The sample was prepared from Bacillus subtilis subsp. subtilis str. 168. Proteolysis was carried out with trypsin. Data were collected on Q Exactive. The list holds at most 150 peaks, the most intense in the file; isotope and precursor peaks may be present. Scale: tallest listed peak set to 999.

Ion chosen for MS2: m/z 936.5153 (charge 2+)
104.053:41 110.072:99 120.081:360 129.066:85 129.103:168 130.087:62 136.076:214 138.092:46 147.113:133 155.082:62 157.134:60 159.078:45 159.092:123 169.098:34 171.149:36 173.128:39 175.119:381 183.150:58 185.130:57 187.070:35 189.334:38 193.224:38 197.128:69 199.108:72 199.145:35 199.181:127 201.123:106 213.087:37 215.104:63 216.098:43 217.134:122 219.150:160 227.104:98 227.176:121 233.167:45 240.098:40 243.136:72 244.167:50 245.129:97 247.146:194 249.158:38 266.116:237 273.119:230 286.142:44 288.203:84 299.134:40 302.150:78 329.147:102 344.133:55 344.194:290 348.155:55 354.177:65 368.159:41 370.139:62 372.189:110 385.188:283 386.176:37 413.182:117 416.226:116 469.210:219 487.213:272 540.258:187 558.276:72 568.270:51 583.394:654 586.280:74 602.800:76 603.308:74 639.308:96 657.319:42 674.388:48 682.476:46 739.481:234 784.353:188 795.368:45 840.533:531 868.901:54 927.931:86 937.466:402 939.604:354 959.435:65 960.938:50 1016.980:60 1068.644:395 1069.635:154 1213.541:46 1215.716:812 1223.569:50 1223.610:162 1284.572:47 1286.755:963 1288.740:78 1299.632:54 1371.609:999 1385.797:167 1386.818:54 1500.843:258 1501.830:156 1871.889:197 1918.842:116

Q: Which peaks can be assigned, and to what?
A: y1 +R = 175.12, y2 +L = 288.20, y5 +PVV = 583.39, y7 +GV = 739.48, y8 +T = 840.53, y9 +V = 939.60, y10 +E = 1068.64, y11 +F = 1215.72, y12 +A = 1286.76, y13 +V = 1385.80, y14 +D = 1500.84, b2 +TG = 159.08, b3 +G = 216.10, b4 +G = 273.12, b5 +V = 372.19, b6 +D = 487.21, b7 +V = 586.28, b8 +A = 657.32, b5-H2O = 354.18, b6-H2O = 469.21, b7-H2O = 568.27, b8-H2O = 639.31, a5 = 344.19, internal VV-CO = 171.15, internal VT-CO = 173.13, internal VP = 197.13, internal VV = 199.15, internal VT = 201.12, internal VD = 215.10, internal DVA = 286.14, internal GGVD = 329.15, internal AFE = 348.16, Imm-F = 120.08

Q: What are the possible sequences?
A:
1. TGGGVDVAFEVTGVPVVLR [0.99]

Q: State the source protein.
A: (R,R)-butanediol dehydrogenase (bdhA, O34788), residues 233 to 251.

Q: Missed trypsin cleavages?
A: The peptide contains none.

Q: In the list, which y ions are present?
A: y1, y2, y5, y7, y8, y9, y10, y11, y12, y13 and y14.

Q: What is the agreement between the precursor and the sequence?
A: Computed m/z 936.5149, giving +0.4 ppm error.